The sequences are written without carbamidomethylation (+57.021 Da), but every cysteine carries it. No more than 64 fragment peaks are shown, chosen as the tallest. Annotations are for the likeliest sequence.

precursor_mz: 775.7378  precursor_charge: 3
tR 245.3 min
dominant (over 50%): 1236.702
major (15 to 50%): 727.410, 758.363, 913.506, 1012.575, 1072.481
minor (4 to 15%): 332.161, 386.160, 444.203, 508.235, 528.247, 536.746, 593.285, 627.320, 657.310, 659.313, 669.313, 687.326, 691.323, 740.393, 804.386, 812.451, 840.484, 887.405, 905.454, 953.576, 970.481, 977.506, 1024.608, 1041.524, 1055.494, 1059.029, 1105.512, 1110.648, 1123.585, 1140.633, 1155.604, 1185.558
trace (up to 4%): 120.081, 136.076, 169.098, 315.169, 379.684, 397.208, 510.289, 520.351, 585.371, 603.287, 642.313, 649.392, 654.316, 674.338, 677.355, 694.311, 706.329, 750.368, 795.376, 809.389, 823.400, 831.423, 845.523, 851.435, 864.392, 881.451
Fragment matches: 520.351 = y4, 649.392 = y5 +E, 812.451 = y6 +Y, 913.506 = y7 +T, 1012.575 = y8 +V, 1140.633 = y9 +Q, 687.326 = b6, 758.363 = b7 +A, 379.684 = b7^2, 887.405 = b8 +E, 444.203 = b8^2, 508.235 = b9^2 +Q, 1072.481 = b10 +G, 536.746 = b10^2, 1185.558 = b11 +L, 593.285 = b11^2, 657.310 = b12^2 +Q, 1236.702 = y10-17, 386.160 = b3-18, 669.313 = b6-18, 120.081 = F immonium, 136.076 = Y immonium
Putative peptide: HEHPSVAEQGLQVTYEFLLK
How sure: 99%
Not ruled out: none
Modifications: none | Monoisotopic mass: 2324.1801 Da | Precursor error: +4.9 ppm | Share of listed intensity explained: 56% | Backbone bonds with an ion: 11 of 19 | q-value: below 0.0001 | Protein: Exportin, putative (BN1205_002330, B9QCZ2) | Position in protein: 936-955 | Species: Toxoplasma gondii

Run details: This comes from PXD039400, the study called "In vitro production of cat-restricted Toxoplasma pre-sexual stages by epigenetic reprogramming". Organisms in this study: Homo sapiens and Toxoplasma gondii RH. Conditions of this sample: strain: RH AP2XII-1 mAID / AP2XI-2 mAID; material: infected human foreskin fibroblast cells; genotype: AP2XII-1 and AP2XI-2 conditional double knockdown (auxin-inducible degron); treatment: indole-3-acetic acid (AP2 depletion); time: 48 h; medium: DMEM with 10% fetal bovine serum. The digest was prepared with trypsin. The instrument was Q Exactive HF.